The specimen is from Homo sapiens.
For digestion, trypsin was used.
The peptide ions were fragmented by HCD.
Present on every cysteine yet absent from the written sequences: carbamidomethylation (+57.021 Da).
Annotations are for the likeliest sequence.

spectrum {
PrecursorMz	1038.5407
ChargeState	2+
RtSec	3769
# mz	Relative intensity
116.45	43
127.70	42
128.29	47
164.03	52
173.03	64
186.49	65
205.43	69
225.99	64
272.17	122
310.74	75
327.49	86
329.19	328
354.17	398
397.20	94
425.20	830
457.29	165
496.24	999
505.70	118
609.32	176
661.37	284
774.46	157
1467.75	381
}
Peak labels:
272.17 y2 +PR
329.19 y3 +G
457.29 y4 +K
661.37 y6 +GF
774.46 y7 +L
1467.75 y13
354.17 b3 +(-17.03)-QEL
425.20 b4 +A
496.24 b5 +A
609.32 b6 +I
Sequences that fit: {"(-17.03)-QELAAISYETNVLGFKGPR": "very high"}
Mods: cyclisation to pyroglutamate on the N-terminus
Formula: C94H146N24O29
Theoretical neutral mass: 2075.0688 Da
Explained intensity: 82%
Bonds covered: 9 of 18
Protein: Tubby-related protein 3 (TULP3, O75386)
Position in protein: 301-319
Precursor neutral mass: 2075.067 Da
Residues the ladder does not order: Q1-L3, S7-V12, G14-F15, P18-R19